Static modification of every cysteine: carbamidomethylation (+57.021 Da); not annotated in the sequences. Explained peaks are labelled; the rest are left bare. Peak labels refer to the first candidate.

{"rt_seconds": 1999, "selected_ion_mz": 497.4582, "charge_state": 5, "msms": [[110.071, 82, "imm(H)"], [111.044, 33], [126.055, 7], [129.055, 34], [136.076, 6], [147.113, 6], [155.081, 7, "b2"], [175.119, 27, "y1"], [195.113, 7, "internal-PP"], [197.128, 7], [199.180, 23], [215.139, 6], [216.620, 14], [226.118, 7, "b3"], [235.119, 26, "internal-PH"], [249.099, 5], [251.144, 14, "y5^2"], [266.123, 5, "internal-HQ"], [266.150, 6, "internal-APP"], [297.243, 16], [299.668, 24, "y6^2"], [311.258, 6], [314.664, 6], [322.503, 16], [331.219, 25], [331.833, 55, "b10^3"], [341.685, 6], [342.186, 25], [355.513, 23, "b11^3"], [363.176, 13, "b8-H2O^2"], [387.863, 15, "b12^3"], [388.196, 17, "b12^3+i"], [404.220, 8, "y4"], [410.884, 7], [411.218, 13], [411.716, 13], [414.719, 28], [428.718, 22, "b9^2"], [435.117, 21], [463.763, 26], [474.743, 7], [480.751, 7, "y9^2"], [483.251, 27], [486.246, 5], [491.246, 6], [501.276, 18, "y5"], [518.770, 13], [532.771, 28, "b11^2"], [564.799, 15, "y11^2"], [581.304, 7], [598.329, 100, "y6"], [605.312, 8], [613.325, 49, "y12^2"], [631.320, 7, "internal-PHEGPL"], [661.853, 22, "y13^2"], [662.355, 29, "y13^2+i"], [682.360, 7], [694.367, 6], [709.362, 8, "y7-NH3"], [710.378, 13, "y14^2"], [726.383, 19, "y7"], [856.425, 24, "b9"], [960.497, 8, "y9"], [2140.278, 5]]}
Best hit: PGAPHEGPLHAPPPPAPHQPPAASR
Confidence in the match: near certain
Molecular formula: C112H167N35O30
Precursor error: -2.9 ppm
Matched intensity: 62%
Protein: Tumor necrosis factor ligand superfamily member 11 (TNFSF11, O14788)
Protein positions: 22-46
Species: Homo sapiens
Residues the ladder does not order: P1-G2, P4-L9, P15-A16, P17-H18, A22-S24

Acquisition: Sample origin: Homo sapiens. Spectra were acquired by HCD fragmentation.